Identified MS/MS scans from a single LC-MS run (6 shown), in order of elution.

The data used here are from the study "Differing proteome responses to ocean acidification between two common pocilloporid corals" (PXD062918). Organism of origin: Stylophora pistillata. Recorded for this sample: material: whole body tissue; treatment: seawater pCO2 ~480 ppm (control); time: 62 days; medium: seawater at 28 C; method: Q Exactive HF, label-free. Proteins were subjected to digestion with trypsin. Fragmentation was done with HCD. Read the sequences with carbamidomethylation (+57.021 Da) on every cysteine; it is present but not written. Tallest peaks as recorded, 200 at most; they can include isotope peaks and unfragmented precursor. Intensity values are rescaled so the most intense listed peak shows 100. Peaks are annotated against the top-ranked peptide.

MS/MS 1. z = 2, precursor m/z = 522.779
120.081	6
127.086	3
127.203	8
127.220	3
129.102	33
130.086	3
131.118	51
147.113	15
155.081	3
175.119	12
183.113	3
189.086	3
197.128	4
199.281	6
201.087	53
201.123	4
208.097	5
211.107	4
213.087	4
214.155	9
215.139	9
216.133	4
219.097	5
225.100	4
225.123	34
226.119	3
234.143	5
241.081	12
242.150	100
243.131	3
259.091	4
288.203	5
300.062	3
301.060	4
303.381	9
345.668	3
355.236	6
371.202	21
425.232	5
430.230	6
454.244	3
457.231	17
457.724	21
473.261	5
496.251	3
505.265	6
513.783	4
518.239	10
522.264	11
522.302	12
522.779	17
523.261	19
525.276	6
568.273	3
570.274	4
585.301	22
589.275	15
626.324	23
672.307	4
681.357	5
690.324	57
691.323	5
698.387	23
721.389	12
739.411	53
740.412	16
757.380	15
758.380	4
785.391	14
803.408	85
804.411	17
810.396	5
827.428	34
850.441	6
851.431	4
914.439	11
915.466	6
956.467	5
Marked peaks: 147.113 y1, 234.143 y2, 371.202 y3, 518.239 y4, 589.275 y5, 690.324 y6, 345.668 y6^2, 803.408 y7, 242.150 b2, 355.236 b3, 129.102 y1-18, 130.086 y1-17, 216.133 y2-18, 454.244 y4-64, 525.276 y5-64, 626.324 y6-64, 672.307 y6-18, 739.411 y7-64, 785.391 y7-18, 914.439 y8-17, 457.231 y8-18^2, 457.724 y8-17^2, 225.123 b2-17, 214.155 a2, 522.779 prec^2, 197.128 int LT-18, 215.139 int LT, 225.100 int HS, 691.323 y6 M+1, 740.412 y7-64 M+1, 804.411 y7 M+1
Top candidate: LQLTAM(ox)HSK
Reliability: firm
Other contenders: none in contention
Monoisotopic mass: 1043.5434 Da | Backbone bonds with an ion: 7 of 8 | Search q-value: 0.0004

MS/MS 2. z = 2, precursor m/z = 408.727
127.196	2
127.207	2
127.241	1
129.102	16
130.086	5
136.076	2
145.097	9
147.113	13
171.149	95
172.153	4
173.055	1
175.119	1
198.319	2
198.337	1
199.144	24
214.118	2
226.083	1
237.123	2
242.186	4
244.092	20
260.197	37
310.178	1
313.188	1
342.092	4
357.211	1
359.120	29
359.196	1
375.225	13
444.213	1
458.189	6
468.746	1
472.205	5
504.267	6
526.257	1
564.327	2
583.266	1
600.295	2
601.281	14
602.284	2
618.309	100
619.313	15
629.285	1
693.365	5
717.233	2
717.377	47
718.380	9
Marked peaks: 147.113 y1, 260.197 y2, 375.225 y3, 504.267 y4, 618.309 y5, 717.377 y6, 359.196 y6^2, 199.144 b2, 313.188 b3, 129.102 y1-18, 130.086 y1-17, 242.186 y2-18, 357.211 y3-18, 600.295 y5-18, 601.281 y5-17, 171.149 a2, 214.118 int VN, 226.083 int NE-18, 244.092 int NE, 359.120 int NED, 458.189 int VNED, 472.205 int NEDL, 172.153 a2 M+1, 602.284 y5-17 M+1, 619.313 y5 M+1, 718.380 y6 M+1
Top candidate: VVNEDLK
Reliability: firm
Other contenders: none in contention
Monoisotopic mass: 815.4389 Da | Backbone bonds with an ion: 6 of 6 | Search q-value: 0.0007

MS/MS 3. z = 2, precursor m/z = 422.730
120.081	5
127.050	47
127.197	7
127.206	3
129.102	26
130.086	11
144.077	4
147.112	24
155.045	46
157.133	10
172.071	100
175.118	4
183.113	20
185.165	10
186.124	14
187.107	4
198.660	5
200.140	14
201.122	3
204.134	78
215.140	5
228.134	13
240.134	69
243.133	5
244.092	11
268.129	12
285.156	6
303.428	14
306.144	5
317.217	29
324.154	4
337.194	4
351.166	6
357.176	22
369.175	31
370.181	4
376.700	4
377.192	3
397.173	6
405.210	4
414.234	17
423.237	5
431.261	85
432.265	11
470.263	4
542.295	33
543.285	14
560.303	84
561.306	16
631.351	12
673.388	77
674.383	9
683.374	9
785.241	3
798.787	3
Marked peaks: 147.112 y1, 204.134 y2, 317.217 y3, 431.261 y4, 560.303 y5, 673.388 y6, 337.194 y6^2, 172.071 b2, 285.156 b3, 129.102 y1-18, 130.086 y1-17, 186.124 y2-18, 187.107 y2-17, 414.234 y4-17, 542.295 y5-18, 155.045 b2-17, 268.129 b3-17, 397.173 b4-17, 144.077 a2, 200.140 int NL-28, 215.140 int LE-28, 228.134 int NL, 243.133 int LE, 244.092 int EN, 357.176 int NLE, 470.263 int LENL, 432.265 y4 M+1, 561.306 y5 M+1
Top candidate: GNLENLGK
Reliability: firm
Other contenders: none in contention
Monoisotopic mass: 843.4450 Da | Backbone bonds with an ion: 6 of 7 | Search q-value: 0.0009

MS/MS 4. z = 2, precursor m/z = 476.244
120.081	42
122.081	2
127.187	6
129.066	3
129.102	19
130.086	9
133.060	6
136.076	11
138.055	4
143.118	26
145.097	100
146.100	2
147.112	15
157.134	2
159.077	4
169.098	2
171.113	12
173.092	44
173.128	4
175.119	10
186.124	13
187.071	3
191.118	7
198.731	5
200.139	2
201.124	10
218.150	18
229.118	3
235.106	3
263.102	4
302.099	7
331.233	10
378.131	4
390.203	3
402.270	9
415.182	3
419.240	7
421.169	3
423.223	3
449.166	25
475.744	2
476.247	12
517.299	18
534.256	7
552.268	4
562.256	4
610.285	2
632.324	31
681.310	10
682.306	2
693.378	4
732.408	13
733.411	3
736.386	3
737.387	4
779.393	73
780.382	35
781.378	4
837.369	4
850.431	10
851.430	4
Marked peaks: 147.112 y1, 218.150 y2, 331.233 y3, 402.270 y4, 517.299 y5, 632.324 y6, 779.393 y7, 390.203 y7^2, 850.431 y8, 173.092 b2, 129.102 y1-18, 130.086 y1-17, 200.139 y2-18, 201.124 y2-17, 145.097 a2, 159.077 int DA-28, 187.071 int DA, 235.106 int FD-28, 263.102 int FD, 302.099 int DDA, 378.131 int FDD, 415.182 int DDAI, 449.166 int AFDD, 120.081 imm(F), 146.100 a2 M+1, 851.430 y8 M+1
Top candidate: TAFDDAIAK
Reliability: firm
Other contenders: none in contention
Monoisotopic mass: 950.4709 Da | Backbone bonds with an ion: 8 of 8 | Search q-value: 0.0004

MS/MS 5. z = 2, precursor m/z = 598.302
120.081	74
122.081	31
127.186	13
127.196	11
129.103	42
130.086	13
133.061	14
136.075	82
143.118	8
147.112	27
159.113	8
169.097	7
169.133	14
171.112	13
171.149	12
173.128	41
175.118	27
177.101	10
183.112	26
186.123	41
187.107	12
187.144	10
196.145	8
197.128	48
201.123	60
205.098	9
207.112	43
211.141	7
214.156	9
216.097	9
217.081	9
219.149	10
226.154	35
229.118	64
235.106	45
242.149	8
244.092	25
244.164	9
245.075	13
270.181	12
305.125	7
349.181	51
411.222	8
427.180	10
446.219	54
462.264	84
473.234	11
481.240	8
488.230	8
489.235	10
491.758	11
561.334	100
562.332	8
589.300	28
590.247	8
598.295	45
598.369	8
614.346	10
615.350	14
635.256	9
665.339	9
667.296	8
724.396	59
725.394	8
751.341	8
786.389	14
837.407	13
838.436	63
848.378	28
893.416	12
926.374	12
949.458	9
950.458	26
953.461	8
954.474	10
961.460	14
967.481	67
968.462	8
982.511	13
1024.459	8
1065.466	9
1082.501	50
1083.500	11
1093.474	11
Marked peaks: 175.118 y1, 349.181 y3, 462.264 y4, 561.334 y5, 724.396 y6, 838.436 y7, 967.481 y8, 1082.501 y9, 229.118 b2, 635.256 b5, 949.458 y8-18, 950.458 y8-17, 201.123 a2, 589.300 prec-18^2, 598.295 prec^2, 216.097 int EN-28, 217.081 int DE-28, 244.092 int EN, 245.075 int DE, 136.075 imm(Y), 562.332 y5 M+1, 725.394 y6 M+1, 1083.500 y9 M+1
Top candidate: LDENYVLSSR
Reliability: firm
Other contenders: none in contention
Monoisotopic mass: 1194.5881 Da | Backbone bonds with an ion: 8 of 9 | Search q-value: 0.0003

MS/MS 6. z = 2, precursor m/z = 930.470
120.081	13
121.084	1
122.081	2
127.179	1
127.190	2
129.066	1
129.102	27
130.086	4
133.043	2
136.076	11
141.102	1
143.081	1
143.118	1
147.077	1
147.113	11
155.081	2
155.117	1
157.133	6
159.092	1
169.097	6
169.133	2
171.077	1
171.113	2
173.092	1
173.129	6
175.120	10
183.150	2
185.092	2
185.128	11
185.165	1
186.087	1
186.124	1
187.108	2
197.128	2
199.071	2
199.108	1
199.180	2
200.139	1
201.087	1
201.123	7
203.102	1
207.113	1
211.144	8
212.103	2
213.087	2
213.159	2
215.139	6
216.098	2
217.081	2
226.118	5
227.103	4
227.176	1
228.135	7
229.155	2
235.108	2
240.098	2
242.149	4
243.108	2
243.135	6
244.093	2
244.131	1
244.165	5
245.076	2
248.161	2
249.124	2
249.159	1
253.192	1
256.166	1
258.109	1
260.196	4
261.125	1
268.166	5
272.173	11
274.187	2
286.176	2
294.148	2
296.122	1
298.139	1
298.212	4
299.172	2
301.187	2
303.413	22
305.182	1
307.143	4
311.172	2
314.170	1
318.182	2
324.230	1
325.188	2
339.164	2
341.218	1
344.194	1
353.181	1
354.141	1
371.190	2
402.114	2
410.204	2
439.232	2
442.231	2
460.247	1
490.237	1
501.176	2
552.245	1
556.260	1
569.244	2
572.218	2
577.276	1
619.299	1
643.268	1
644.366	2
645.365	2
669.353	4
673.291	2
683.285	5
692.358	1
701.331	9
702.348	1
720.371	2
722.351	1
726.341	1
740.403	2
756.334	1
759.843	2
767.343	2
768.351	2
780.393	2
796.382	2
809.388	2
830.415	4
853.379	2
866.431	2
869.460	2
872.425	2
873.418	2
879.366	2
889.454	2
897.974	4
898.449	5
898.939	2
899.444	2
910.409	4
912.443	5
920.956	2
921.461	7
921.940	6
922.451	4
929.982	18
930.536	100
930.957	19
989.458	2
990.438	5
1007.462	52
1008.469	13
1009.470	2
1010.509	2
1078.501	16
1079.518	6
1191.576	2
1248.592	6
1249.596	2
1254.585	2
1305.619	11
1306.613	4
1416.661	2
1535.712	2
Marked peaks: 147.113 y1, 307.143 y2, 569.244 y4, 683.285 y5, 853.379 y7, 910.409 y8, 1007.462 y9, 1078.501 y10, 1191.576 y11, 1248.592 y12, 1305.619 y13, 185.128 b2, 298.212 b3, 669.353 b7, 129.102 y1-18, 130.086 y1-17, 989.458 y9-18, 990.438 y9-17, 1416.661 y14-17, 157.133 a2, 921.461 prec-18^2, 921.940 prec-17^2, 212.103 int PGG, 226.118 int APG, 228.135 int GGL, 242.149 int GLA, 243.108 int QGG, 299.172 int GGLA, 325.188 int PGGL, 353.181 int IEQ-18, 371.190 int IEQ, 439.232 int PGGLN, 120.081 imm(F), 133.043 imm(C(cam)), 121.084 imm(F) M+1, 1008.469 y9 M+1, 1009.470 y9 M+2, 1249.596 y12 M+1, 1306.613 y13 M+1
Top candidate: AIIEQGGLAPGGLNFDCK
Reliability: firm
Other contenders: none in contention
Monoisotopic mass: 1858.9247 Da | Backbone bonds with an ion: 13 of 17 | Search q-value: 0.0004